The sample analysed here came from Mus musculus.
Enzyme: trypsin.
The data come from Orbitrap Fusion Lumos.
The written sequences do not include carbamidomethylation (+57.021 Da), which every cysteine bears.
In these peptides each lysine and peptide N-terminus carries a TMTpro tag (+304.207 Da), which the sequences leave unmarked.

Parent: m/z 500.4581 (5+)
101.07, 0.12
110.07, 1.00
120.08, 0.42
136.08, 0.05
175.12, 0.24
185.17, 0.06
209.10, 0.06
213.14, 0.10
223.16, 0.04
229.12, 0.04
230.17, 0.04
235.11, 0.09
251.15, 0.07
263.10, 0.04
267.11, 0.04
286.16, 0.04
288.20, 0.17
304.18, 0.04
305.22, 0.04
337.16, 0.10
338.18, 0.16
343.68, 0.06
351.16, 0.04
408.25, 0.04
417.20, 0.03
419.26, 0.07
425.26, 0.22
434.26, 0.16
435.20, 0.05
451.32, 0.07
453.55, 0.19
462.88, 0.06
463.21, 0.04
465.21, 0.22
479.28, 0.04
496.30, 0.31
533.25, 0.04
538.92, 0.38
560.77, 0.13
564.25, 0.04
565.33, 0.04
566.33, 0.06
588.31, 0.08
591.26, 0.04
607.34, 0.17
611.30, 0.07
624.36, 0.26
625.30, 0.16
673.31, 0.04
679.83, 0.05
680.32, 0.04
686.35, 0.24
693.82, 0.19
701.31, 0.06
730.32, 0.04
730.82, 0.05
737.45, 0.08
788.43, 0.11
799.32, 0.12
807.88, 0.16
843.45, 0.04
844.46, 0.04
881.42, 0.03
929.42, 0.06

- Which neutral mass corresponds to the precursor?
  It comes to 2497.254 Da, via (m/z − 1.00728) × 5.

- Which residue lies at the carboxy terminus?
  Residue: arginine (R).

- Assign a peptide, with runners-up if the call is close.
  EHDYRDEHLDFIQAHLR
Assignment confidence: 99%

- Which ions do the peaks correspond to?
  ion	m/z
imm(Q)	101.07
imm(H)	110.07
imm(F)	120.08
imm(Y)	136.08
y1	175.12
internal AH	209.10
y3++	213.14
internal HL-CO	223.16
internal LD	229.12
internal DF-CO	235.11
internal HL	251.15
internal DF	263.10
internal EH	267.11
b2++	286.16
y2	288.20
tag ion	305.22
b3++	343.68
b7+++	417.20
y3	425.26
b1	434.26
internal DYR	435.20
b8+++	462.88
y4-NH3	479.28
y4	496.30
b10+++	538.92
b6++	560.77
y5-NH3	607.34
y5	624.36
b7++	625.30
b3	686.35
b8++	693.82
y6	737.45
b10++	807.88
b11++	881.42

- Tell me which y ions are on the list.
  y1, y2, y3, y4, y5 and y6.

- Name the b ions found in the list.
  b1, b2, b3, b6, b7, b8, b10 and b11.

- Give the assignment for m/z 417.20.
  The ion b7+++ gives the peak at m/z 417.20; it corresponds to the first 7 residues (EHDYRDE), charge 3+.

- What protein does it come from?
  Cytoplasmic dynein 1 light intermediate chain 2 (Dync1li2, Q6PDL0), residues 243 to 259.